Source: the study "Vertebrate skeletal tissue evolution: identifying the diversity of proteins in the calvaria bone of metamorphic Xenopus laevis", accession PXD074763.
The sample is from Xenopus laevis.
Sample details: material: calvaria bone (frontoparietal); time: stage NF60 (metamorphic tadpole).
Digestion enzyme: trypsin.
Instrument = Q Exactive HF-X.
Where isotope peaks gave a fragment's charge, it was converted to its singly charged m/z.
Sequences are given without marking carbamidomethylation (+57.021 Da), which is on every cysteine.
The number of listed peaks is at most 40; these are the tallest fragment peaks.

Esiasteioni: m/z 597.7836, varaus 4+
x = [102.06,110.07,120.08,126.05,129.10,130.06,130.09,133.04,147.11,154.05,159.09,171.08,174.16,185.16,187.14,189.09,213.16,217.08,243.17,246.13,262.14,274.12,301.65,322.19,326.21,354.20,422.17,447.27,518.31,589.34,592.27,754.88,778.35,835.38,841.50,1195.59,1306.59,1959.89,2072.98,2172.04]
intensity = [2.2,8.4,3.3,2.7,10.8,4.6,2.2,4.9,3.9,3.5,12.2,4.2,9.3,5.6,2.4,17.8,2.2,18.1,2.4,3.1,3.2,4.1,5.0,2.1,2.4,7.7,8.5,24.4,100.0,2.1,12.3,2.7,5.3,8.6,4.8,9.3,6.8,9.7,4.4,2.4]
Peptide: SEVLCLDHKPTCLGWGICDK (0.99)
Formula: C102H162N28O32S3
Calculated mass: 2387.1072 Da
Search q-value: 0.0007
Precursor neutral mass: 2387.105 Da
Order not fixed by the main ion series: S1-E2, C5-K9, P10-L13, G16-I17
Fragment matches:
- 147.11: y1 +K
- 262.14: y2 +D
- 422.17: y3 +C
- 592.27: y5 +GI
- 778.35: y6 +W
- 835.38: y7 +G
- 1306.59: y11
- 1959.89: y16
- 2072.98: y17 +L
- 2172.04: y18 +V
- 217.08: b2 +SE
- 129.10: y1-H2O
- 130.09: y1-NH3
- 189.09: a2
- 102.06: Imm-E
- 110.07: Imm-H
- 133.04: Imm-C(cam)
- 159.09: Imm-W